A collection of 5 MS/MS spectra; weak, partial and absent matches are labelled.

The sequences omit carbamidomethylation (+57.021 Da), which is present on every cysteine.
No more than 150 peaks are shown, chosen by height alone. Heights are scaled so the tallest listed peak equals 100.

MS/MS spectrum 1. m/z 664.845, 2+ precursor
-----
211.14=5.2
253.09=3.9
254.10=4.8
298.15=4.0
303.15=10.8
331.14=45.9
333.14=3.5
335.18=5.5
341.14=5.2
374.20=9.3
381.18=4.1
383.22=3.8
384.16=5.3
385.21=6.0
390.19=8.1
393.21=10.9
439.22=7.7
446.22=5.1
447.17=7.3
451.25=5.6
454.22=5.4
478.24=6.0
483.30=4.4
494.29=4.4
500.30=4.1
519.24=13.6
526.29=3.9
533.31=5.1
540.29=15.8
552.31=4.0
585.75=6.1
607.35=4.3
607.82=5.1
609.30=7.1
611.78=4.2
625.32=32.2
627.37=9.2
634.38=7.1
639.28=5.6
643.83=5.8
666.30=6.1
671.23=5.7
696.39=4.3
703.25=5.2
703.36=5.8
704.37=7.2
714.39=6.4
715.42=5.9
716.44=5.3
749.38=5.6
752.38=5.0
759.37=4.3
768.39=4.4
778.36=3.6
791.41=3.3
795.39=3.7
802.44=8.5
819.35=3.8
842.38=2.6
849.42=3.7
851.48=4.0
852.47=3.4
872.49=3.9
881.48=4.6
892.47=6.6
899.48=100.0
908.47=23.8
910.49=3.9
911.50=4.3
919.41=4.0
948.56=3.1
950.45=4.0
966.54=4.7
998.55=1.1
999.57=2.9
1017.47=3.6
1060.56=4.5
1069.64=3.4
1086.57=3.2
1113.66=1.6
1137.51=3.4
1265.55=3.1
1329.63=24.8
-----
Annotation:
- 303.15: a3
- 331.14: b3
- 390.19: y3
- 393.21: y7-NH3^2
- 519.24: y4
- 625.32: internal PVLAEN(deam)
- 703.36: y6
- 802.44: y7
- 881.48: y8-H2O
- 899.48: y8
- 998.55: y9
Possible peptides: {"CGLVPVLAEN(deam)QK": "60%", "CGLVPVLAENQ(deam)K": "30%"}
Too few site-determining ions to place the modification firmly.
Source protein: Lactotransferrin (Ltf, P08071); Measured neutral mass: 1327.675 Da

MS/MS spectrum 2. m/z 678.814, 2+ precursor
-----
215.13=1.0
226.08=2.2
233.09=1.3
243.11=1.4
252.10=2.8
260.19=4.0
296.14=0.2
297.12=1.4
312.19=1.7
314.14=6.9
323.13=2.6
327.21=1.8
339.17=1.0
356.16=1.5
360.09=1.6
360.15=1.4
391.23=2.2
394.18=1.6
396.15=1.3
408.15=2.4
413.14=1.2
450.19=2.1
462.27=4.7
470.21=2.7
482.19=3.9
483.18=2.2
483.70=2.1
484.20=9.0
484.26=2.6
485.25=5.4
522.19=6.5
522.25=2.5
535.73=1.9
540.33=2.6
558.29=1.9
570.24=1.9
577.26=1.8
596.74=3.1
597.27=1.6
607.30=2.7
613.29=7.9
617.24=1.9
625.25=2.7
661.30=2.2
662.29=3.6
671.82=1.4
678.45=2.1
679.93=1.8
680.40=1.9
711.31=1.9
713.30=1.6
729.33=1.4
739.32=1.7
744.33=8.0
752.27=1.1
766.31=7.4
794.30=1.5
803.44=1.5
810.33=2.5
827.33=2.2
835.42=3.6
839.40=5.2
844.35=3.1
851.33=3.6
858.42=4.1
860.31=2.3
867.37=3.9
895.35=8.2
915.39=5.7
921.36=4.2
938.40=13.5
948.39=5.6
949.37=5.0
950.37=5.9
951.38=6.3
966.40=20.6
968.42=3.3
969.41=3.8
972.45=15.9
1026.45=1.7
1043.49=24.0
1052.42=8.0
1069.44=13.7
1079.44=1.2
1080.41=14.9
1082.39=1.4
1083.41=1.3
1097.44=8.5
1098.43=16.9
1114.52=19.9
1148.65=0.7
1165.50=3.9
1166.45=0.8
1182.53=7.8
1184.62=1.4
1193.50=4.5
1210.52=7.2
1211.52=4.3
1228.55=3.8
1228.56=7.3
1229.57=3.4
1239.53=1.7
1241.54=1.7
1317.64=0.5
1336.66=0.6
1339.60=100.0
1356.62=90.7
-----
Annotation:
- 226.08: b2-NH3
- 243.11: b2
- 260.19: y2
- 297.12: b3-NH3
- 314.14: b3
- 391.23: y3
- 462.27: y4
- 483.18: b5-NH3
- 522.25: y9^2
- 613.29: b6
- 744.33: b7
- 839.40: y7-H2O
- 895.35: b8
- 938.40: a9
- 948.39: b9-H2O
- 949.37: b9-NH3
- 950.37: b9-NH3 13C
- 951.38: b9-NH3 13C2
- 966.40: b9
- 972.45: y8
- 1026.45: y9-NH3
- 1043.49: y9
- 1069.44: a10
- 1079.44: b10-H2O
- 1080.41: b10-NH3
- 1097.44: b10
- 1114.52: y10
- 1182.53: a11
- 1193.50: b11-NH3
- 1210.52: b11
- 1211.52: b11 13C
- 1228.56: y11
- 1229.57: y11 13C
- 1356.62: parent
Possible peptides: {"QNAADIMEAMLK plus a sodium ion in place of a proton (+21.982 Da), site not determined": "90%"}
Measured neutral mass: 1355.613 Da

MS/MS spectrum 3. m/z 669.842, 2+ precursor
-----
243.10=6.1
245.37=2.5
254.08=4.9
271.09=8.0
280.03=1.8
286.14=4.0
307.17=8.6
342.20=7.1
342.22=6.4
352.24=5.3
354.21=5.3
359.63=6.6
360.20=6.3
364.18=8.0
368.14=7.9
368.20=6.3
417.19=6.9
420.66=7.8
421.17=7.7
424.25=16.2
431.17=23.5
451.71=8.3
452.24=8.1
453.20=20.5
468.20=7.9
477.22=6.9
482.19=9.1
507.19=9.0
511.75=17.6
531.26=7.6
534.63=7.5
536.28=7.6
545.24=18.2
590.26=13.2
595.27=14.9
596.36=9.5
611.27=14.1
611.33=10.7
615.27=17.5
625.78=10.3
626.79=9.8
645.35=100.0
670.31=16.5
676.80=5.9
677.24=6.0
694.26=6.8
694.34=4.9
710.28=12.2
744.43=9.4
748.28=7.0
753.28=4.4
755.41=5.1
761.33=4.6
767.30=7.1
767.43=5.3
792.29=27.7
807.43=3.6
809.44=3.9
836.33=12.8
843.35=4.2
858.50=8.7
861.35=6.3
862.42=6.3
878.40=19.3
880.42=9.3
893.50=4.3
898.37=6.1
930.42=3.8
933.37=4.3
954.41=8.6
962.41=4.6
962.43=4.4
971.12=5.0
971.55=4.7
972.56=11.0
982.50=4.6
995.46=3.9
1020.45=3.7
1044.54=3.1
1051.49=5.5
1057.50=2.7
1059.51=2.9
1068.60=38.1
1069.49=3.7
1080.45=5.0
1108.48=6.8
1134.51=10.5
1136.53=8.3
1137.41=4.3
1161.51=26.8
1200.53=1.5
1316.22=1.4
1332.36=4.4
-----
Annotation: no assignments
Possible peptides: no reliable match
Measured neutral mass: 1337.669 Da

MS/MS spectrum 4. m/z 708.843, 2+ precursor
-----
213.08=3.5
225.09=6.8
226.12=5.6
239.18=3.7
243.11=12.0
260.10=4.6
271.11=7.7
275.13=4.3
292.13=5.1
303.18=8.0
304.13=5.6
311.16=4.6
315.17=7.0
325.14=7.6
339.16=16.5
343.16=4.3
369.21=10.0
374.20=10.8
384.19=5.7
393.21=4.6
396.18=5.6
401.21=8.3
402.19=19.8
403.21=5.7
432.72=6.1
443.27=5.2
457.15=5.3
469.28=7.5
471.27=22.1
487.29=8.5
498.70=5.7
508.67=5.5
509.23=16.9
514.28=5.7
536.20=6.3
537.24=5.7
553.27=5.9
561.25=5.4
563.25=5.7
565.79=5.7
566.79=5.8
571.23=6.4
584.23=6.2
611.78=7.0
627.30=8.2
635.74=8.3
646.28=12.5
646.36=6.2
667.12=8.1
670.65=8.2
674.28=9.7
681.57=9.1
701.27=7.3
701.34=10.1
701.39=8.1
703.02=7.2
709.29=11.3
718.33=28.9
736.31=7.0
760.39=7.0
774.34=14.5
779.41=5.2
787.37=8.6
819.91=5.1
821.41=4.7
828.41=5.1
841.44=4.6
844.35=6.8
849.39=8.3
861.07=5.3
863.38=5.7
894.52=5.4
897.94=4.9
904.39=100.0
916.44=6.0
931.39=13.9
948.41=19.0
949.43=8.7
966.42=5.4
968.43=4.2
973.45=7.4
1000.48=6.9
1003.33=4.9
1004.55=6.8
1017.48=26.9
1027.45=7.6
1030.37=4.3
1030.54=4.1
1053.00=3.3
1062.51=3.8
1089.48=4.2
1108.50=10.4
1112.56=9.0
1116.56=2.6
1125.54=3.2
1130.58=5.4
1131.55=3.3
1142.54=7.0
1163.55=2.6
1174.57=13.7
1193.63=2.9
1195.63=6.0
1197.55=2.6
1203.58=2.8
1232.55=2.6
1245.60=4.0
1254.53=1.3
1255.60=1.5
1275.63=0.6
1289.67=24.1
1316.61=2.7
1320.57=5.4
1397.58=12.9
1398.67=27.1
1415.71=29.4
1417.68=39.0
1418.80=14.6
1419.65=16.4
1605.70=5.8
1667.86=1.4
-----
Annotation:
- 243.11: b2
- 275.13: y2
- 339.16: b3-NH3
- 469.28: b4
- 509.23: y4
- 627.30: b11-NH3^2
- 646.28: y5
- 844.35: y7-NH3
- 931.39: y8-NH3
- 948.41: y8
- 1125.54: b10-NH3
- 1142.54: b10
- 1174.57: y10
Possible peptides: {"QNLLSQSHAYQQ": "45%"}
Measured neutral mass: 1415.671 Da

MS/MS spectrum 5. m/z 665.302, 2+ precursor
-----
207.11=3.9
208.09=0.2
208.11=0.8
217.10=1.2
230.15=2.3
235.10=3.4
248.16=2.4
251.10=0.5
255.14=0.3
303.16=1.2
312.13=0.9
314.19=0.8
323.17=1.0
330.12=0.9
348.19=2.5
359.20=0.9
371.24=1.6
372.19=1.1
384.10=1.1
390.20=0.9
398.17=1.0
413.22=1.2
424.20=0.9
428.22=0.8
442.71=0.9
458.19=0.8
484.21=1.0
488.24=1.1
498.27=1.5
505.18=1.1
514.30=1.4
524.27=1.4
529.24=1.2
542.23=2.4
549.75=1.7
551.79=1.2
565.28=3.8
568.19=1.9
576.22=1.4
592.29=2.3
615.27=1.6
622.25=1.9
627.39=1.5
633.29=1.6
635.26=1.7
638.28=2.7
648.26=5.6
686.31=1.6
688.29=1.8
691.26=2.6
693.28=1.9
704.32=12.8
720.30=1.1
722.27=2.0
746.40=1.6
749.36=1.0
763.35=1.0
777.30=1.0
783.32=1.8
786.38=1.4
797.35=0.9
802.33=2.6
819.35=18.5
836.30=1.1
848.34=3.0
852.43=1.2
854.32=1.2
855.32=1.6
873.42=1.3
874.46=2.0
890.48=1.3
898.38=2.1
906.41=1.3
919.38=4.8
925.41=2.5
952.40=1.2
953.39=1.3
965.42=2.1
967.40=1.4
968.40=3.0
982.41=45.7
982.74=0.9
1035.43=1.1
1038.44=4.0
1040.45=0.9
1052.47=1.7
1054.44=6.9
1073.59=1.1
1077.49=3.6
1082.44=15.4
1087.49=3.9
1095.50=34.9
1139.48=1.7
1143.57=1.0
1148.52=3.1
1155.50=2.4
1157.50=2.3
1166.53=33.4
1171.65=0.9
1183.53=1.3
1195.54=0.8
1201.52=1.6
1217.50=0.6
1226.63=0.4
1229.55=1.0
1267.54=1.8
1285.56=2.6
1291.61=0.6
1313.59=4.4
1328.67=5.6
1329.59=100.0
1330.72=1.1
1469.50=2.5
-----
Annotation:
- 207.11: a2
- 230.15: y2-H2O
- 235.10: b2
- 248.16: y2
- 348.19: b3
- 524.27: y4
- 648.26: b5
- 802.33: y7-NH3
- 819.35: y7
- 925.41: a8
- 953.39: b8
- 982.41: y8
- 1054.44: a9
- 1077.49: y9-H2O
- 1082.44: b9
- 1095.50: y9
- 1148.52: y10-H2O
- 1166.53: y10
- 1329.59: parent
Possible peptides: {"YALYDASFETK and a sodium ion in place of a proton (+21.982 Da), position not fixed by the fragments": "90%"}
Source protein: Destrin (Dstn, Q9R0P5); Measured neutral mass: 1328.589 Da

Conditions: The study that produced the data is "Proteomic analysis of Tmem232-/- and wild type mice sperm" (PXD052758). Source organism: Mus musculus. Digestion was done with trypsin. Analysis was carried out on timsTOF Pro. Fragment m/z values are singly charged equivalents where a charge could be assigned, and as recorded otherwise.